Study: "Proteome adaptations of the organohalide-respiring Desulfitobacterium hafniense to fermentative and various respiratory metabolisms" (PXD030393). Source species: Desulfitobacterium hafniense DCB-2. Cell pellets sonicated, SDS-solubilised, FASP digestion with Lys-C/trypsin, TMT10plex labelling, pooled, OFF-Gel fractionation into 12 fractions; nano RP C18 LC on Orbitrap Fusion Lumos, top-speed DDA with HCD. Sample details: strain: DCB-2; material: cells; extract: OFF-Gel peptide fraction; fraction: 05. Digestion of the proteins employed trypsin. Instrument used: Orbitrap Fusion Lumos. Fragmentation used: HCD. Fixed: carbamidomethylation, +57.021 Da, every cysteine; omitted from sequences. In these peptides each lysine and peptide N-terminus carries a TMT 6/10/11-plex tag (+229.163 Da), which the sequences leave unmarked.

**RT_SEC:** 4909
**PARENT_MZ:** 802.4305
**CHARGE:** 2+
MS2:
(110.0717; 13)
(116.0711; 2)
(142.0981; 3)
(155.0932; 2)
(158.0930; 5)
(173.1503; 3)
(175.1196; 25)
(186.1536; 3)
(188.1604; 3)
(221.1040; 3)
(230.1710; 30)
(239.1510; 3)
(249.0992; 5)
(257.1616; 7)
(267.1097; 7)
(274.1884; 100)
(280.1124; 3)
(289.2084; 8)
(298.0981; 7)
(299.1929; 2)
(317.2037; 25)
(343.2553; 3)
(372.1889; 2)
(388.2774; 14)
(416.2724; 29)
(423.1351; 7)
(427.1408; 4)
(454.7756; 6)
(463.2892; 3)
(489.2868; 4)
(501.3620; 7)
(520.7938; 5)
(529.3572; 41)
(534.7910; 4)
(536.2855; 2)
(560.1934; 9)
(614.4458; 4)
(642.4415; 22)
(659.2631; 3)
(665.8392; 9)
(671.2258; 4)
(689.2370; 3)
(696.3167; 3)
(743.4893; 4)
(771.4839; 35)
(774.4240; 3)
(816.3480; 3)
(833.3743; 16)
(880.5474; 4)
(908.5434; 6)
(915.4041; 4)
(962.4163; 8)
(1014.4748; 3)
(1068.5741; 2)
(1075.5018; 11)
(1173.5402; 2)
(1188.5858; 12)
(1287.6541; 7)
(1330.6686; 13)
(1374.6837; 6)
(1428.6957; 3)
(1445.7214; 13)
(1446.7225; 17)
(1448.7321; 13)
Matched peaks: Imm-H 110.07, y1-NH3 158.09, y1 175.12, intact tag 230.17, internal EH-H2O 249.10, y2-NH3 257.16, internal EH 267.11, y2 274.19, a1 289.21, internal HC 298.10, b1 317.20, y3-NH3 372.19, a2 388.28, b2 416.27, internal CFD 423.14, internal EHC 427.14, b6^2 454.78, a3 501.36, b3 529.36, b7^2 534.79, y4 536.29, internal HCFD 560.19, a4 614.45, b4 642.44, b9^2 665.84, y5 696.32, a5 743.49, b5 771.48, y6-NH3 816.35, y6 833.37, a6 880.55, b6 908.54, y7 962.42, b7 1068.57, y8 1075.50, y9 1188.59, y10 1287.65, b9 1330.67
Proposed sequence: SVLIEHCFDVR
Match confidence: secure
Formula: C68[13C]4H115N18[15N]O20S
Error: +4.6 ppm
Share of listed intensity explained: 82%
Backbone bonds with an ion: 9 of 10
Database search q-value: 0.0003
Protein's organism: Desulfitobacterium hafniense
Order taken from the database: F8-D9